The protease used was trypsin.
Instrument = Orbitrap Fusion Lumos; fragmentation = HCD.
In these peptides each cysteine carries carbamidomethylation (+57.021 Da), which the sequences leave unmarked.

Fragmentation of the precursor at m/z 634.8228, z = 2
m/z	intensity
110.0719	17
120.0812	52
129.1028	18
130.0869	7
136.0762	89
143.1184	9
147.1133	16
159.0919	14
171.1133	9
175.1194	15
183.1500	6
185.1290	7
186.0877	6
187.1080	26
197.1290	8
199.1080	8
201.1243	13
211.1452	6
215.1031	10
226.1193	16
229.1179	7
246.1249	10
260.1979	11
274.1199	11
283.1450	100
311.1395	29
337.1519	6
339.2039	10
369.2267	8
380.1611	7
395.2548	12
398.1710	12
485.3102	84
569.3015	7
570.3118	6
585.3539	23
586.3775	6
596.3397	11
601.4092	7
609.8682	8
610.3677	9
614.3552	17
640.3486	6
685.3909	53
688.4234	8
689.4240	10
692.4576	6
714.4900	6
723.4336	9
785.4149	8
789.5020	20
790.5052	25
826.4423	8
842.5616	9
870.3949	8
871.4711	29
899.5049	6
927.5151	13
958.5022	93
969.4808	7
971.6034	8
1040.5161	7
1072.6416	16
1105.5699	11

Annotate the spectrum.
y1 at 147.11 | y2 at 260.20 | y4 at 485.31 | y5 at 614.36 | y6 at 685.39 | y7 at 871.47 | y8 at 958.50 | y9 at 1105.57 | b2 at 311.14 | b3 at 398.17 | y1-H2O at 129.10 | y1-NH3 at 130.09 | y5-H2O at 596.34 | b3-H2O at 380.16 | a2 at 283.15 | int(PQ) at 226.12 | int(SW-CO) at 246.12 | int(SW) at 274.12 | int(PQL) at 339.20 | imm. F at 120.08 | imm. Y at 136.08 | imm. W at 159.09

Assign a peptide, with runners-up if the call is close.
YFSWAEPQLK
Conf.: almost certain

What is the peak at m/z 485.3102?
You are looking at y4 at m/z 485.3102, which corresponds to the last 4 residues (PQLK), charge 1+.

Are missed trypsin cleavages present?
No missed cleavages.

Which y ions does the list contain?
y1, y2, y4, y5, y6, y7, y8 and y9.

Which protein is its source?
Proline and serine-rich protein 1 (PROSER1, Q86XN7), residues 44 to 53.